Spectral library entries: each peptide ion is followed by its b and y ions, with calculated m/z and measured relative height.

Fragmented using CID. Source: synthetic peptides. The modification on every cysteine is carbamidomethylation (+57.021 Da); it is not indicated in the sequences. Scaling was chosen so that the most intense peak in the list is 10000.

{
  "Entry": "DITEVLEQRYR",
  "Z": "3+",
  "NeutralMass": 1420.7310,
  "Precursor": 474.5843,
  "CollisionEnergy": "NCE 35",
  "ms2": [[169.595, 27, "y2 2+"], [175.119, 195, "y1"], [229.118, 10000, "b2"], [247.645, 177, "y3 2+"], [311.675, 5679, "y4 2+"], [330.166, 1610, "b3"], [338.182, 188, "y2"], [376.196, 3621, "y5 2+"], [432.738, 4971, "y6 2+"], [459.209, 912, "b4"], [482.272, 4441, "y7 2+"], [494.283, 38, "y3"], [542.785, 289, "b9 2+"], [546.793, 204, "y8 2+"], [558.277, 792, "b5"], [622.342, 69, "y4"], [624.317, 123, "b10 2+"], [671.361, 770, "b6"], [751.385, 8, "y5"], [800.404, 158, "b7"], [864.469, 14, "y6"], [928.462, 14, "b8"]]
}

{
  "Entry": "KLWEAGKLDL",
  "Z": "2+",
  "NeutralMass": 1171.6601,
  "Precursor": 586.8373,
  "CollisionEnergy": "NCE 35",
  "ms2": [[242.186, 428, "b2"], [247.129, 616, "y2"], [273.168, 19, "y5 2+"], [343.187, 324, "b6 2+"], [360.213, 289, "y3"], [373.208, 43, "y7 2+"], [407.235, 59, "b7 2+"], [428.266, 769, "b3"], [463.777, 1427, "b8 2+"], [466.248, 142, "y8 2+"], [488.308, 320, "y4"], [521.290, 10000, "b9 2+"], [522.790, 330, "y9 2+"], [545.329, 1328, "y5"], [557.308, 797, "b4"], [616.366, 1860, "y6"], [628.345, 864, "b5"], [685.367, 688, "b6"], [745.409, 1492, "y7"], [813.462, 1981, "b7"], [926.546, 1162, "b8"], [931.488, 4268, "y8"], [1041.573, 202, "b9"], [1044.572, 2573, "y9"]]
}

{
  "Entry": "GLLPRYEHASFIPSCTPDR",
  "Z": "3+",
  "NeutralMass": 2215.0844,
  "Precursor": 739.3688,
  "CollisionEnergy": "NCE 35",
  "ms2": [[244.627, 3, "y4 2+"], [284.197, 44, "b3"], [290.146, 7, "y2"], [368.158, 20, "y6 2+"], [381.250, 25, "b4"], [387.199, 85, "y3"], [415.232, 4, "b7 2+"], [416.685, 558, "y7 2+"], [473.227, 207, "y8 2+"], [483.761, 585, "b8 2+"], [488.246, 103, "y4"], [519.280, 1295, "b9 2+"], [537.351, 24, "b5"], [562.796, 1555, "b10 2+"], [590.277, 26, "y10 2+"], [625.795, 44, "y11 2+"], [636.330, 4165, "b11 2+"], [648.277, 225, "y5"], [692.872, 10000, "b12 2+"], [694.325, 2145, "y12 2+"], [700.414, 55, "b6"], [735.309, 64, "y6"], [758.846, 4, "y13 2+"], [784.915, 72, "b14 2+"], [829.457, 125, "b7"], [832.362, 9595, "y7"], [840.378, 19, "y14 2+"], [918.428, 20, "y15 2+"], [945.446, 807, "y8"], [966.516, 323, "b8"], [966.955, 323, "y16 2+"], [1021.494, 159, "b18 2+"], [1037.553, 90, "b9"], [1092.514, 371, "y9"], [1124.585, 8, "b10"], [1179.546, 438, "y10"], [1250.583, 156, "y11"], [1271.653, 134, "b11"], [1384.737, 437, "b12"], [1387.642, 25, "y12"]]
}

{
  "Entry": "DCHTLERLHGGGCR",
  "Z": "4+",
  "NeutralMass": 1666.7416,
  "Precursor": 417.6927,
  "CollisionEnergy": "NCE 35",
  "ms2": [[168.078, 141, "y2 2+"], [175.119, 226, "y1"], [196.589, 246, "y3 2+"], [207.066, 50, "b3 2+"], [215.096, 80, "y6 3+"], [225.100, 461, "y4 2+"], [253.611, 1133, "y5 2+"], [257.589, 24, "b4 2+"], [276.065, 769, "b2"], [304.805, 470, "b7 3+"], [304.824, 470, "y8 3+"], [314.131, 67, "b5 2+"], [322.140, 352, "y6 2+"], [335.150, 455, "y2"], [347.838, 198, "y9 3+"], [385.533, 432, "y10 3+"], [388.186, 1364, "b9 3+"], [392.171, 1987, "y3"], [407.193, 1021, "b10 3+"], [413.124, 40, "b3"], [419.216, 9, "y11 3+"], [426.200, 138, "b11 3+"], [445.207, 125, "b12 3+"], [449.193, 987, "y4"], [456.703, 625, "b7 2+"], [456.733, 625, "y8 2+"], [464.902, 10000, "y12 3+"], [498.551, 108, "b13 3+"], [506.214, 2031, "y5"], [513.245, 805, "b8 2+"], [514.171, 315, "b4"], [518.245, 1019, "y13 3+"], [521.254, 2430, "y9 2+"], [577.796, 1063, "y10 2+"], [581.775, 817, "b9 2+"], [610.285, 42, "b10 2+"], [627.255, 40, "b5"], [628.320, 901, "y11 2+"], [638.796, 20, "b11 2+"], [643.273, 64, "y6"], [667.307, 58, "b12 2+"], [756.298, 77, "b6"], [756.357, 77, "y7"], [912.399, 8, "b7"], [912.458, 8, "y8"], [1025.483, 98, "b8"]]
}

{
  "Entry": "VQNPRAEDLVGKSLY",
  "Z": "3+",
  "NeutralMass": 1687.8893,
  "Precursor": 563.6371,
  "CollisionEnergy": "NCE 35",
  "ms2": [[182.081, 289, "y1"], [228.134, 1459, "b2"], [284.160, 12, "y5 2+"], [295.165, 49, "y2"], [298.169, 28, "b5 2+"], [333.688, 366, "b6 2+"], [333.695, 366, "y6 2+"], [342.177, 424, "b3"], [382.197, 93, "y3"], [390.237, 180, "y7 2+"], [398.209, 125, "b7 2+"], [439.230, 116, "b4"], [447.750, 64, "y8 2+"], [455.723, 617, "b8 2+"], [510.292, 154, "y4"], [512.265, 2300, "b9 2+"], [512.271, 2300, "y9 2+"], [547.790, 473, "y10 2+"], [567.314, 729, "y5"], [590.309, 115, "b11 2+"], [595.331, 51, "b5"], [625.841, 100, "y11 2+"], [654.357, 168, "b12 2+"], [666.368, 1968, "b6"], [666.382, 1968, "y6"], [674.367, 2578, "y12 2+"], [697.873, 168, "b13 2+"], [731.388, 10000, "y13 2+"], [754.415, 1593, "b14 2+"], [779.466, 409, "y7"], [795.411, 1260, "b7"], [795.418, 1260, "y14 2+"], [894.493, 201, "y8"], [910.438, 268, "b8"], [1023.522, 461, "b9"], [1023.536, 461, "y9"], [1094.573, 19, "y10"], [1122.590, 119, "b10"], [1179.612, 27, "b11"], [1307.707, 1, "b12"]]
}

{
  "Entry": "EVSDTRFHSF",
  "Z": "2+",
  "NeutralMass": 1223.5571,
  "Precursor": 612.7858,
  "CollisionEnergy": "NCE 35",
  "ms2": [[229.118, 659, "b2"], [253.118, 2003, "y2"], [316.150, 99, "b3"], [344.667, 77, "b6 2+"], [347.177, 12, "y5 2+"], [390.177, 1020, "y3"], [397.701, 3015, "y6 2+"], [418.201, 81, "b7 2+"], [431.177, 551, "b4"], [455.214, 824, "y7 2+"], [486.730, 5640, "b8 2+"], [498.730, 5981, "y8 2+"], [530.246, 10000, "b9 2+"], [532.225, 128, "b5"], [537.246, 867, "y4"], [548.265, 2152, "y9 2+"], [688.326, 986, "b6"], [693.347, 593, "y5"], [794.394, 3057, "y6"], [835.394, 1675, "b7"], [909.421, 750, "y7"], [972.453, 2849, "b8"], [996.453, 4287, "y8"], [1059.485, 126, "b9"], [1095.522, 19, "y9"]]
}

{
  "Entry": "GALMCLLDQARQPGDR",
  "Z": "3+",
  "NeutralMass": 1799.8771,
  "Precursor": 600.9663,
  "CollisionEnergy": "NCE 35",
  "ms2": [[175.119, 47, "y1"], [242.150, 824, "b3"], [290.146, 63, "y2"], [347.167, 26, "y3"], [364.694, 574, "y6 2+"], [373.190, 572, "b4"], [400.212, 919, "y7 2+"], [444.220, 552, "y4"], [464.241, 729, "y8 2+"], [521.755, 3350, "y9 2+"], [533.221, 607, "b5"], [572.279, 1677, "y5"], [578.297, 2668, "y10 2+"], [615.310, 635, "b11 2+"], [634.839, 2496, "y11 2+"], [646.305, 568, "b6"], [679.339, 532, "b12 2+"], [714.854, 10000, "y12 2+"], [727.866, 94, "b13 2+"], [728.380, 239, "y6"], [756.377, 163, "b14 2+"], [759.389, 1130, "b7"], [780.375, 5571, "y13 2+"], [799.417, 343, "y7"], [836.917, 1307, "y14 2+"], [874.416, 279, "b8"], [927.476, 29, "y8"], [1002.475, 224, "b9"], [1073.512, 287, "b10"], [1155.587, 10, "y10"], [1229.613, 15, "b11"]]
}

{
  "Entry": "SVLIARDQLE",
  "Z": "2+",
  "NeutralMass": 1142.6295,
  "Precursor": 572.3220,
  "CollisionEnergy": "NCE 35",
  "ms2": [[187.108, 1460, "b2"], [261.145, 2230, "y2"], [300.192, 4363, "b3"], [320.711, 2, "b6 2+"], [330.669, 14, "y5 2+"], [366.188, 7, "y6 2+"], [378.224, 7, "b7 2+"], [389.203, 162, "y3"], [413.276, 2583, "b4"], [422.730, 497, "y7 2+"], [442.253, 2128, "b8 2+"], [479.272, 8325, "y8 2+"], [498.795, 9194, "b9 2+"], [504.230, 895, "y4"], [528.806, 110, "y9 2+"], [640.414, 1865, "b6"], [660.331, 2649, "y5"], [731.368, 10000, "y6"], [755.441, 603, "b7"], [844.452, 4880, "y7"], [883.500, 4961, "b8"], [957.536, 4099, "y8"], [996.584, 4419, "b9"], [1056.605, 4, "y9"]]
}

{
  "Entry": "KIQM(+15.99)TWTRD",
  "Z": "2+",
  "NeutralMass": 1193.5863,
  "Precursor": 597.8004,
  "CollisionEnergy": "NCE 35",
  "ms2": [[242.186, 1727, "b2"], [259.144, 278, "b4 2+"], [290.146, 1541, "y2"], [339.664, 75, "y5 2+"], [370.245, 927, "b3"], [391.194, 3142, "y3"], [402.707, 149, "b6 2+"], [413.182, 268, "y6 2+"], [453.231, 1379, "b7 2+"], [477.211, 1177, "y7 2+"], [517.280, 1681, "b4"], [531.282, 6567, "b8 2+"], [533.753, 1387, "y8 2+"], [577.273, 4412, "y4"], [618.328, 440, "b5"], [678.321, 5259, "y5"], [804.407, 1281, "b6"], [825.356, 4792, "y6"], [905.455, 734, "b7"], [953.415, 10000, "y7"], [1061.556, 52, "b8"], [1066.499, 6919, "y8"]]
}